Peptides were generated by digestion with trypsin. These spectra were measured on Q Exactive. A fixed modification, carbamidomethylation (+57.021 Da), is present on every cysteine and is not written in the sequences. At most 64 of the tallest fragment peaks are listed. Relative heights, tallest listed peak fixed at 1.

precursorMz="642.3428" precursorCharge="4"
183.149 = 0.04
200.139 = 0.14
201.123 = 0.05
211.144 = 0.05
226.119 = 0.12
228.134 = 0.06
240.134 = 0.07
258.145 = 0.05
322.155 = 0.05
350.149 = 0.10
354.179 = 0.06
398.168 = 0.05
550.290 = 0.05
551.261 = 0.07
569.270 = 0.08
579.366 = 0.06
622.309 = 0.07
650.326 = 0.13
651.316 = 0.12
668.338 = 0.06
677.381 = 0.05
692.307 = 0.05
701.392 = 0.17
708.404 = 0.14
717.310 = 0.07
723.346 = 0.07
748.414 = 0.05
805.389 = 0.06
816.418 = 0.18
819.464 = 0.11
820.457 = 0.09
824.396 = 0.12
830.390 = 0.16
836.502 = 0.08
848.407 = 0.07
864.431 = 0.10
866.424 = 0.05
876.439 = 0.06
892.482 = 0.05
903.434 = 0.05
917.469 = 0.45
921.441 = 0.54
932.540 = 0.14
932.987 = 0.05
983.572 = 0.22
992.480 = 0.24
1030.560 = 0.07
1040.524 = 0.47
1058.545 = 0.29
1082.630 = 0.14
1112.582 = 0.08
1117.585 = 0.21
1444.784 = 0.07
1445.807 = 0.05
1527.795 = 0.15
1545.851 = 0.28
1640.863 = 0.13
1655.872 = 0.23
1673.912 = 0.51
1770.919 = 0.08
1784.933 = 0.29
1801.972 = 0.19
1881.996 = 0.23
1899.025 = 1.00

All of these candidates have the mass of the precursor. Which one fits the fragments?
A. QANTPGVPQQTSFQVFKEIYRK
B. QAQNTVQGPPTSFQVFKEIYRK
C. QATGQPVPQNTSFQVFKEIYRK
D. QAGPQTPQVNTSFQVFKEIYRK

Candidate A. For the b and y ions, the match counts are 12 for A, 7 for B, 7 for C and 8 for D.

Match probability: 0.99
What each peak is: 579.37 y(4), 708.40 y(5), 836.50 y(6), 983.57 y(7), 1082.63 y(8), 1444.78 y(11), 1545.85 y(12), 1673.91 y(13), 1801.97 y(14), 1899.03 y(15), 569.27 b(6), 668.34 b(7), 1784.93 y(14)-NH3, 892.48 y(14)-H2O^2+, 1882.00 y(15)-NH3, 398.17 b(4)-NH3, 551.26 b(6)-H2O, 650.33 b(7)-H2O, 651.32 b(7)-NH3, 200.14 int(QV-CO), 226.12 int(PQ), 228.13 int(QV), 240.13 int(KE-H2O), 258.15 int(KE), 354.18 int(PQQ)